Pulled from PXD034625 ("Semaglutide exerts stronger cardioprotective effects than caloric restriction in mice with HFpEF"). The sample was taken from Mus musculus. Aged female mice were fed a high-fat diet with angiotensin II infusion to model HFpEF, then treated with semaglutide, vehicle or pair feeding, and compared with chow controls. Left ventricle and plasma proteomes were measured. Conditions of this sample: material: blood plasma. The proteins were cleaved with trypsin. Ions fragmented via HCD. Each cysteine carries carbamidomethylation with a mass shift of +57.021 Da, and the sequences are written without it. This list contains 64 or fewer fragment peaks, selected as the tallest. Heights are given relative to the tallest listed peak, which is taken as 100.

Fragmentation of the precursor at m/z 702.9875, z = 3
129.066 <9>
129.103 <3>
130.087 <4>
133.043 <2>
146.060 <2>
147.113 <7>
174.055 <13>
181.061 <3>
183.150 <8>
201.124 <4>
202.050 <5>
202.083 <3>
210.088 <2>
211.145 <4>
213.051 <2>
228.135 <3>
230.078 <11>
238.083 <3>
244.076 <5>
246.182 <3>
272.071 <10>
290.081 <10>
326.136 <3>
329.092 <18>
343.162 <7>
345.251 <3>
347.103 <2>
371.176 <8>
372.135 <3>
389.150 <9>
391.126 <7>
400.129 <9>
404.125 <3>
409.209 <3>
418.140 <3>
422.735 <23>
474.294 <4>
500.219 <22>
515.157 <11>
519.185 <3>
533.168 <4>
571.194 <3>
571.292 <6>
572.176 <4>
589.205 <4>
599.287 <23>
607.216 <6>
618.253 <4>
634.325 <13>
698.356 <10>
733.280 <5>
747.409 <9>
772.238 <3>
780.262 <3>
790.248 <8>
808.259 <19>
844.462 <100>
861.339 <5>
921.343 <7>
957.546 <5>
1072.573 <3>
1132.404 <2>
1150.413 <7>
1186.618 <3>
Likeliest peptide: ECGADGW[Dioxidation]INDIPLCEVVK (highly likely, 90%)
Modified residues: dioxidation on W7 | Chemical formula: C89H139N23O32S2 | Precursor error: +0.4 ppm | Matched intensity: 83% | Bond coverage: 15 of 17 | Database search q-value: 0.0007 | Protein match: Complement factor H (Cfh, P06909) | Species: Mus musculus | Observed mass: 2105.941 Da | Order not fixed by the main ion series: E1-C2, G6-W7
Peak annotations:
- 129.066: internal GA
- 129.103: y1-H2O
- 130.087: y1-NH3
- 133.043: C(cam) immonium
- 147.113: y1
- 183.150: internal IP-CO
- 202.083: internal ND-CO
- 211.145: internal IP
- 228.135: internal IN
- 230.078: internal ND
- 246.182: y2
- 272.071: b2-H2O
- 290.081: b2
- 329.092: b3-H2O
- 343.162: internal IND
- 345.251: y3
- 347.103: b3
- 371.176: internal PLC
- 389.150: internal CEV
- 391.126: internal DGW[Dioxidation]
- 400.129: b4-H2O
- 404.125: internal CGAD
- 418.140: b4
- 422.735: y7^2
- 474.294: y4
- 500.219: internal PLCE
- 515.157: b5-H2O
- 533.168: b5
- 572.176: b6-H2O
- 599.287: internal PLCEV
- 634.325: y5
- 698.356: internal PLCEVV
- 747.409: y6
- 780.262: a7
- 790.248: b7-H2O
- 808.259: b7
- 844.462: y7
- 921.343: b8
- 957.546: y8
- 1072.573: y9
- 1132.404: b10-H2O
- 1150.413: b10
- 1186.618: y10